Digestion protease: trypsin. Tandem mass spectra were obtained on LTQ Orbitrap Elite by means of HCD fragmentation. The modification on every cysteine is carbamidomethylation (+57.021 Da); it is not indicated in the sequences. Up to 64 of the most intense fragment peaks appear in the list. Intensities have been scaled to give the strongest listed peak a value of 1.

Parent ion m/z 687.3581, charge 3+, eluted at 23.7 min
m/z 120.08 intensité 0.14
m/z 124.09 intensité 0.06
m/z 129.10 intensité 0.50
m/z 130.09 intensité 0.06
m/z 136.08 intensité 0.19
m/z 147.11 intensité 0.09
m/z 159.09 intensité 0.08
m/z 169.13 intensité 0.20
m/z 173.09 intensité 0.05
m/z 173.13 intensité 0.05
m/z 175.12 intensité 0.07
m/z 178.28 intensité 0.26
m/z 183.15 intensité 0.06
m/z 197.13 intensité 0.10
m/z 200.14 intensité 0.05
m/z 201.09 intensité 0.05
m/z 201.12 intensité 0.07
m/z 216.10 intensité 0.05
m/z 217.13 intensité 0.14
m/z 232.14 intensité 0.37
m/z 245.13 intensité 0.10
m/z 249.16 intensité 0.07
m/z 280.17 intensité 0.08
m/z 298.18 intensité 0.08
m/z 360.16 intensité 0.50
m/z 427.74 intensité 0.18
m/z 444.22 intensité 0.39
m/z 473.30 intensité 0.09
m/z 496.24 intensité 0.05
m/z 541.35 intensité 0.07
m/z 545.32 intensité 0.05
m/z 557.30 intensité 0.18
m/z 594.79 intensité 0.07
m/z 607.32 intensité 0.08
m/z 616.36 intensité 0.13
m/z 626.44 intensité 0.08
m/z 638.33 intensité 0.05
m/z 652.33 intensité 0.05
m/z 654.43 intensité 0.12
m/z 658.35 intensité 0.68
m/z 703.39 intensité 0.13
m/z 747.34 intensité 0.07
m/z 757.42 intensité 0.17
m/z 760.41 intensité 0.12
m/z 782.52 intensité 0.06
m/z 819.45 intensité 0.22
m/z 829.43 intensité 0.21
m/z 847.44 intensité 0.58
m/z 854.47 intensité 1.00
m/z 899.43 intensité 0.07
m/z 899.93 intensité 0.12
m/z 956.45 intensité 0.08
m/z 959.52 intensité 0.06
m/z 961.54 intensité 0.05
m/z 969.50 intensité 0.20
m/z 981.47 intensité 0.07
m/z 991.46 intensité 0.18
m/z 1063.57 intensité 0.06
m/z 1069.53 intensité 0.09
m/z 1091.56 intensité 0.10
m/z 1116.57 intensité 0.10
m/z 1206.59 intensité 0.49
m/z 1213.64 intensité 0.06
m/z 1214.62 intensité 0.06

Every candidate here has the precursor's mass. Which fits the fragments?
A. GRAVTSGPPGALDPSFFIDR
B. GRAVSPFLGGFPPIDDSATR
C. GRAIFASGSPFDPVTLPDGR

C

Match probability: 99%
Annotation:
120.08 immonium F
169.13 internal PV-CO
173.13 internal VT-CO
175.12 y1
197.13 internal PV
201.12 internal VT
216.10 internal ASG
217.13 internal PF-CO
232.14 y2
245.13 internal PF
280.17 internal PVT-H2O
298.18 internal PVT
360.16 internal PFD
427.74 y8++
444.22 y4
545.32 b5
557.30 y5
594.79 b12-H2O++
607.32 y11++
616.36 b6
652.33 b13++
658.35 y6
703.39 b7
757.42 y7
760.41 b8
819.45 a9
829.43 b9-H2O
847.44 b9
854.47 y8
969.50 y9
1063.57 a11
1091.56 b11
1116.57 y10
1206.59 b12